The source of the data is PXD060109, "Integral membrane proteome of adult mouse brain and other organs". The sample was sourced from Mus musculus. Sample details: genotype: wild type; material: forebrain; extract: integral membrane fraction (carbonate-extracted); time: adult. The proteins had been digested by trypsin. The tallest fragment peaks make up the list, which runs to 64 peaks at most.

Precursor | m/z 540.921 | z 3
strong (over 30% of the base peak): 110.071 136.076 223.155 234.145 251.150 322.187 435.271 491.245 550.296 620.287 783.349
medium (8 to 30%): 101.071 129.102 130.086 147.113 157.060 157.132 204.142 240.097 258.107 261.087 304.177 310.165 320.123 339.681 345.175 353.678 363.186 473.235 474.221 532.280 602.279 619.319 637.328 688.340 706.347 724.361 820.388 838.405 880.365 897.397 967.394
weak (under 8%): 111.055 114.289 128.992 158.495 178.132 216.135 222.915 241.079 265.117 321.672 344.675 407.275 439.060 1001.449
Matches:
1) HLAIDSSNYEQESK | 99%
Mods: none
Formula: C68H105N19O27
Intensity explained: 86%
Protein match: Metabotropic glutamate receptor 3 (Grm3, Q9QYS2)
Protein positions: 376-389
Protein's organism: Mus musculus
Observed mass: 1619.741 Da
Assigned peaks:
101.071	imm. Q
110.071	imm. H
129.102	y1-18
130.086	y1-17
136.076	imm. Y
147.113	y1
216.135	y2-18
223.155	a2
234.145	y2
240.097	int(EQ-18)
251.150	b2
258.107	int(EQ)
304.177	b3-18
310.165	b6-18(2+)
322.187	b3
345.175	y3-18
353.678	b7-18(2+)
363.186	y3
407.275	a4
435.271	b4
473.235	y4-18
474.221	y4-17
491.245	y4
550.296	b5
602.279	y5-18
619.319	b6-18
620.287	y5
637.328	b6
706.347	b7-18
724.361	b7
783.349	y6
820.388	b8-18
838.405	b8
880.365	y7-17
897.397	y7
967.394	y8-17